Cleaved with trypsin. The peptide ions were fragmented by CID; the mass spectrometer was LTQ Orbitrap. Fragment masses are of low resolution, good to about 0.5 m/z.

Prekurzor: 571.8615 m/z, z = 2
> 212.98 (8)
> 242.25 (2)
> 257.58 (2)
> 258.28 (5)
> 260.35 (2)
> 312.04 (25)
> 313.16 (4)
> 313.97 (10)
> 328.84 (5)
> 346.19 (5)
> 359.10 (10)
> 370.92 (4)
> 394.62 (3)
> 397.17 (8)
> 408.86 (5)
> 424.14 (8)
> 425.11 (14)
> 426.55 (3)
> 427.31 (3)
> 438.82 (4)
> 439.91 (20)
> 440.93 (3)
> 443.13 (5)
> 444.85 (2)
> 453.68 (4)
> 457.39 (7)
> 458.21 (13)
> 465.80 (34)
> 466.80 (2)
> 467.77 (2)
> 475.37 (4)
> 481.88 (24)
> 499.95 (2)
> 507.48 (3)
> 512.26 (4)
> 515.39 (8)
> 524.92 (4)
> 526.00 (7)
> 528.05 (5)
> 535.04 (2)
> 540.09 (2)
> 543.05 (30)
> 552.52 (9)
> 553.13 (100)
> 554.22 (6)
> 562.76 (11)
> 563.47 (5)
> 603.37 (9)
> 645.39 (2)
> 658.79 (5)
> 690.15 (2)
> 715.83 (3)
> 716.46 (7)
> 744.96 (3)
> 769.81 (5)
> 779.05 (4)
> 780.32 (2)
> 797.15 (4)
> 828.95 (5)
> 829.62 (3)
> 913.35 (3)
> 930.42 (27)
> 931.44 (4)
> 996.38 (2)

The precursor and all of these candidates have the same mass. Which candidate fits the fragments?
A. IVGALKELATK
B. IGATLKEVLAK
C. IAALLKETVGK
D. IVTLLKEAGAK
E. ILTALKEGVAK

IVTLLKEAGAK, labeled D. For the b and y ions, the match counts are 5 for A, 3 for B, 3 for C, 15 for D and 4 for E.

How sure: high
Peak labels:
- 346.19: y4
- 603.37: y6
- 716.46: y7
- 359.10: y7 2+
- 930.42: y9
- 465.80: y9 2+
- 515.39: y10 2+
- 212.98: b2
- 313.97: b3
- 458.21: y5-NH3
- 562.76: p-H2O 2+
- 931.44: y9 iso1